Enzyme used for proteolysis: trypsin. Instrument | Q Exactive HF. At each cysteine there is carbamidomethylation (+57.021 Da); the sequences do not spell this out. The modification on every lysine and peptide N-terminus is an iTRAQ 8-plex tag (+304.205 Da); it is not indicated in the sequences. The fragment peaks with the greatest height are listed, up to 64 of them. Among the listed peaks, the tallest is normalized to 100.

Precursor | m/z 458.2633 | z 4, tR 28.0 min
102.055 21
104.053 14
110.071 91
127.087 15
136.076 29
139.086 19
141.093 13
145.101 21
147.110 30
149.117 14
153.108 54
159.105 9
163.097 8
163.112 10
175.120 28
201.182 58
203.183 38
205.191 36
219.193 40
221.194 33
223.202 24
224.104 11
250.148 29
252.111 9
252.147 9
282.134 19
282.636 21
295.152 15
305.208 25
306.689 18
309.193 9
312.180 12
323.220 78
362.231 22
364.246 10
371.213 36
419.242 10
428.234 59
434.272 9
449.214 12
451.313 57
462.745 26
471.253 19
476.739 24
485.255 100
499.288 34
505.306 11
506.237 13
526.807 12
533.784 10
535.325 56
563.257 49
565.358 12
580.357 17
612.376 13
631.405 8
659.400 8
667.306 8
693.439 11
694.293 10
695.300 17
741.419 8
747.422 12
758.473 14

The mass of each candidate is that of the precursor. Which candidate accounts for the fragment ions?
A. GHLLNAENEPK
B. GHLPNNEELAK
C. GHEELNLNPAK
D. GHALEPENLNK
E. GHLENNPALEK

E = GHLENNPALEK. In terms of matched b and y ions, the counts are 6 for A, 7 for B, 4 for C, 5 for D and 13 for E.

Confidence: confident
Peak labels: 485.255 is b6++, 110.071 is immonium H, 428.234 is b5++, 451.313 is y1, 371.213 is b4++, 499.288 is b2, 250.148 is b2++, 476.739 is b6-NH3++, 362.231 is b1, 102.055 is immonium E, 306.689 is b3++, 580.357 is y2, 612.376 is b3, 693.439 is y3, 533.784 is b7++, 741.419 is b4